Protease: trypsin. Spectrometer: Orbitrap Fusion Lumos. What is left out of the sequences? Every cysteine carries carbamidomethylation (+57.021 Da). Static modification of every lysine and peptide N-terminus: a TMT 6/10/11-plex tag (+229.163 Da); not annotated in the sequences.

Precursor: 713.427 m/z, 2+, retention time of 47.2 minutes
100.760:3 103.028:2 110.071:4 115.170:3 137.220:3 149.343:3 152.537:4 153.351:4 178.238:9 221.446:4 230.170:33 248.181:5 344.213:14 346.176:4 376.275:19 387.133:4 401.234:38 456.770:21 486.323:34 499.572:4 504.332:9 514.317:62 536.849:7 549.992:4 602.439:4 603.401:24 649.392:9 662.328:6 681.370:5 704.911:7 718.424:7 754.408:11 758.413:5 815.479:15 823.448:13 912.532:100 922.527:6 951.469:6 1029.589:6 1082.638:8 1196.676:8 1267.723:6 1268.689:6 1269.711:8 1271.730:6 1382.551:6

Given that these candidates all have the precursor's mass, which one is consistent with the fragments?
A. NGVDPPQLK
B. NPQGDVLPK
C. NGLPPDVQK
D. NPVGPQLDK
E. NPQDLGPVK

The answer is NGLPPDVQK, option C. Per candidate, the matched b and y ions number 4 for A, 3 for B, 12 for C, 3 for D and 3 for E.

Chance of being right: 99%
Annotation:
- 912.532: y6
- 514.317: b3
- 401.234: b2
- 486.323: a3
- 230.170: cleaved tag
- 603.401: y3
- 456.770: y6²⁺
- 376.275: y1
- 815.479: y5
- 344.213: b1
- 823.448: b6
- 504.332: y2
- 1082.638: y8
- 704.911: prec-NH3²⁺
- 718.424: y4